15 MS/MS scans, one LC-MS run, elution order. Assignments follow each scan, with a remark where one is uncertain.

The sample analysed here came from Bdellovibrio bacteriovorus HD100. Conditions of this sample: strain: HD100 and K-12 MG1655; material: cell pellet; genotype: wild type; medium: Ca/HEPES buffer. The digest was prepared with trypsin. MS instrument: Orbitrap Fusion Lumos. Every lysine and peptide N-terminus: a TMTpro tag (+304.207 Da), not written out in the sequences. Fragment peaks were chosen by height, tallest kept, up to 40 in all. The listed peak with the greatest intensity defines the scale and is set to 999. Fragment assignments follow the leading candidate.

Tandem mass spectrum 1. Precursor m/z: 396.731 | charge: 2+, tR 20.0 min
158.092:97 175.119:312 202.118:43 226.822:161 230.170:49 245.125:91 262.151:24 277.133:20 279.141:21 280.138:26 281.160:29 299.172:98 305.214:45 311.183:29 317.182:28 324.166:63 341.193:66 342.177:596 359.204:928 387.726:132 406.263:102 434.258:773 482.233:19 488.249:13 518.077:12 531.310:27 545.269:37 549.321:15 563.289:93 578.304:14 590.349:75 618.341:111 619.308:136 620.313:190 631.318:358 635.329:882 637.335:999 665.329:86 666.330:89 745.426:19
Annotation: -
Match: none found

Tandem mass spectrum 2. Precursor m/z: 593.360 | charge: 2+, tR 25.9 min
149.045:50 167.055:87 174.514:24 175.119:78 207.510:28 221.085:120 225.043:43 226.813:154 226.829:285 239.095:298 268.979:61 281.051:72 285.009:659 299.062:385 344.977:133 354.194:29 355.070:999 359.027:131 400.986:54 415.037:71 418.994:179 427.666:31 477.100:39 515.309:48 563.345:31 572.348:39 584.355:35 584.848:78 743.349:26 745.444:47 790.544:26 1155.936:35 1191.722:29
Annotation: -
Match: unassigned

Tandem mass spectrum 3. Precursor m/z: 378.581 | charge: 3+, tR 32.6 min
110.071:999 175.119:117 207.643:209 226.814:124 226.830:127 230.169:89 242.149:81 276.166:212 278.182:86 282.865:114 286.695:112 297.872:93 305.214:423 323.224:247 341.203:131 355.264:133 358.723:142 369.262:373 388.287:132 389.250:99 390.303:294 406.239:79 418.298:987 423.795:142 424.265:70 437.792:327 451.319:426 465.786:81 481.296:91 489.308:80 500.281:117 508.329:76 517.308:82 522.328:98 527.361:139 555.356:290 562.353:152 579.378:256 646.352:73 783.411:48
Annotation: -
Match: no confident match

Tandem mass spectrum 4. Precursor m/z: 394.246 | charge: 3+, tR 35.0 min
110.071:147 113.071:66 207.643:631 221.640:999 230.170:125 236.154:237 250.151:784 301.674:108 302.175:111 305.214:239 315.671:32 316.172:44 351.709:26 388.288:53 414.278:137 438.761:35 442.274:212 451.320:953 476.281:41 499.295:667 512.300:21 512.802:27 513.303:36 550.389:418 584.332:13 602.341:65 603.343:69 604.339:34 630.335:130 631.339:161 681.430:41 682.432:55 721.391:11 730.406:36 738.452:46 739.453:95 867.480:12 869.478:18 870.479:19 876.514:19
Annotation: -
Match: no confident match

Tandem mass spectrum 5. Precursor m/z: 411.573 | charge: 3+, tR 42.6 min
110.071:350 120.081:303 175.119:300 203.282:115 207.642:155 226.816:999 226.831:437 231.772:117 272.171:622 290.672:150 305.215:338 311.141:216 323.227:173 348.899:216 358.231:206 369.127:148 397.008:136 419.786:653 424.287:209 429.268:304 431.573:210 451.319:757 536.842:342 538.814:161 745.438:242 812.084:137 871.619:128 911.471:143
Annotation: -
Match: not identified

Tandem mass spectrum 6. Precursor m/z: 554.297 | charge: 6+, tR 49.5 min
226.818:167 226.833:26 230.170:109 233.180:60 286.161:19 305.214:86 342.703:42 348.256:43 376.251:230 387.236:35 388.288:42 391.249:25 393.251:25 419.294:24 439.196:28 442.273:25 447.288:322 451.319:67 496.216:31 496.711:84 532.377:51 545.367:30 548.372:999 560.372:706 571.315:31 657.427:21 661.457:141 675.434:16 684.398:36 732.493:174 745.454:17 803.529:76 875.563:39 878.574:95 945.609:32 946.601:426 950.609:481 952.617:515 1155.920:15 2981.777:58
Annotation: -
Match: no peptide assigned

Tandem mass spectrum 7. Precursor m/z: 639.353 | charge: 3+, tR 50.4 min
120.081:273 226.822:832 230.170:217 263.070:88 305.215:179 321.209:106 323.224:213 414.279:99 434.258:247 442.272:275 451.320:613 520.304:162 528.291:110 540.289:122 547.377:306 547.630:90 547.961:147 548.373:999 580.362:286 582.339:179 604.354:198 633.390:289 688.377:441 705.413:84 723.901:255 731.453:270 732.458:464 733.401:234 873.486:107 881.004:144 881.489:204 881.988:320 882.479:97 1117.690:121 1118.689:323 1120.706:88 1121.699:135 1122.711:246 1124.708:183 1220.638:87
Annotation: -
Match: no peptide assigned

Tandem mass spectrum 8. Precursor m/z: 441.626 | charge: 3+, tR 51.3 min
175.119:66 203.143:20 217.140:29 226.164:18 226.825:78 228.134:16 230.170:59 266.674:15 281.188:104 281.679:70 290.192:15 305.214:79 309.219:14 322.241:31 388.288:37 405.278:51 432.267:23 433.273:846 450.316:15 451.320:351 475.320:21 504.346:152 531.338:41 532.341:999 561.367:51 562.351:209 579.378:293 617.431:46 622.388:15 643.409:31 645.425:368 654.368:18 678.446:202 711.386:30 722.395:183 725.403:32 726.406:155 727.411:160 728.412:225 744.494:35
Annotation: 451.320 y1, 226.164 y1(2+), 579.378 y2, 290.192 y2(2+), 678.446 y3, 475.320 b2, 532.341 b3, 645.425 b4, 744.494 b5, 561.367 y2-H2O, 562.351 y2-NH3, 281.679 y2-NH3(2+), 504.346 a3, 617.431 a4, 228.134 VQ internal, 305.214 tag ion
Match: VAGLVQK
Estimated probability: 0.70

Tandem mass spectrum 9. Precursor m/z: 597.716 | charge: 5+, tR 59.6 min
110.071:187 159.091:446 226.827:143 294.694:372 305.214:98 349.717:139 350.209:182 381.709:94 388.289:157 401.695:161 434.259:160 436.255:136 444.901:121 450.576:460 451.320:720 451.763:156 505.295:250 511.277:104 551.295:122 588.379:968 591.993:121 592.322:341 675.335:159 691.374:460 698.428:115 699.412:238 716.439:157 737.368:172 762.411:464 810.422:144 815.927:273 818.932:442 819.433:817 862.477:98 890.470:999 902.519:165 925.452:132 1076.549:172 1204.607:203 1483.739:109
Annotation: -
Match: no peptide assigned

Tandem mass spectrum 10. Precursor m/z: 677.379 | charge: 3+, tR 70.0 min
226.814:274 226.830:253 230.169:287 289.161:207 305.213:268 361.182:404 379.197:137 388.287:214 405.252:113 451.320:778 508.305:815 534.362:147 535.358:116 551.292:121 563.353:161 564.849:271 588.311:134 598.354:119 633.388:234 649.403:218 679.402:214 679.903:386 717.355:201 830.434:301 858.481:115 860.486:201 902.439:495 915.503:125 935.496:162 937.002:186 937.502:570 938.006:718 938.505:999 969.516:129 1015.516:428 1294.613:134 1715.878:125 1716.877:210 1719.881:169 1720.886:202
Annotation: -
Match: no peptide assigned

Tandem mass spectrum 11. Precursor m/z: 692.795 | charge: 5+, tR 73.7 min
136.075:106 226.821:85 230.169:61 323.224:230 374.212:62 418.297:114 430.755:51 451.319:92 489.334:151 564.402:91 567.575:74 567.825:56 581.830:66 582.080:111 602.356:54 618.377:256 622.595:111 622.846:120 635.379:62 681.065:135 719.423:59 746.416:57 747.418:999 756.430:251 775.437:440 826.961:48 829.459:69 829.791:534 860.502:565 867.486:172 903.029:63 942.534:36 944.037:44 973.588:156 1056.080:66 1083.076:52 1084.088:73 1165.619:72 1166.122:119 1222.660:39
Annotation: 451.319 y1, 489.334 b2, 618.377 b3, 747.418 b4, 860.502 b5, 719.423 a4
Match: ALEEIRLEASVAM[Oxidation]GIASSIEDAKK
Estimated probability: 0.80
Not ruled out: ALEEILREASVAM[Oxidation]GIASSIEDAKK [0.05]
The peaks leave doubt about the order of one residue pair.

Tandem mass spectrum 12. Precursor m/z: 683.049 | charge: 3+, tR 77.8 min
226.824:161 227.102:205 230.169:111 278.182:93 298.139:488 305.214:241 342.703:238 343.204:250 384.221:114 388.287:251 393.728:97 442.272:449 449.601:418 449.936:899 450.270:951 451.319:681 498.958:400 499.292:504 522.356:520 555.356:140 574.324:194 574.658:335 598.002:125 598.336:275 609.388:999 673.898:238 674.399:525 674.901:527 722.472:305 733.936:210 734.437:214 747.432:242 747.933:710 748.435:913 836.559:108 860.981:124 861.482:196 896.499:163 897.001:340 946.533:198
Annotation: -
Match: no confident match

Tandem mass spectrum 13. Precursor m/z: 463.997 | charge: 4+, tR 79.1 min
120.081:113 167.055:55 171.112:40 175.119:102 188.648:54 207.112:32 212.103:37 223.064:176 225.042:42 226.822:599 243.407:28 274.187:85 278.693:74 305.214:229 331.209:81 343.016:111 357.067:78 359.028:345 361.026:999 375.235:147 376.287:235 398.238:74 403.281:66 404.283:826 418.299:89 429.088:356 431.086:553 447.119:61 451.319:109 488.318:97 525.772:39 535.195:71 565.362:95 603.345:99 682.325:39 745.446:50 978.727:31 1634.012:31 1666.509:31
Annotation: -
Match: unassigned

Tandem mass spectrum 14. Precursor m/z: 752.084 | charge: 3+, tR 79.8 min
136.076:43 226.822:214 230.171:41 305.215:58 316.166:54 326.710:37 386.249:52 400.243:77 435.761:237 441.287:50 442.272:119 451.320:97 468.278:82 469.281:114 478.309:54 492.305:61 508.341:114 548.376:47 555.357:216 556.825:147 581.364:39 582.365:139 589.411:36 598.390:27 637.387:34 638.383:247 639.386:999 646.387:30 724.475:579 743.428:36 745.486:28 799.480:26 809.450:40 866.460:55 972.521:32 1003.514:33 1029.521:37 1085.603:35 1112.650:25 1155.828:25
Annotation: -
Match: no reliable match

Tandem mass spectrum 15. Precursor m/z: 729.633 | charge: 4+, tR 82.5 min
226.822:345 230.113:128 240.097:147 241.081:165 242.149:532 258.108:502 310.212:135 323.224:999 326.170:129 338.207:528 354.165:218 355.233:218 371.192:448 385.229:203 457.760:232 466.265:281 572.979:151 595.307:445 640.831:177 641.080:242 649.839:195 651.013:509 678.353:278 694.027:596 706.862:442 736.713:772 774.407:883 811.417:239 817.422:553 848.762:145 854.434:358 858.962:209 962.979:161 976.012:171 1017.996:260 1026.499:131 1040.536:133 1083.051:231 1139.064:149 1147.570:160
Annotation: -
Match: no peptide assigned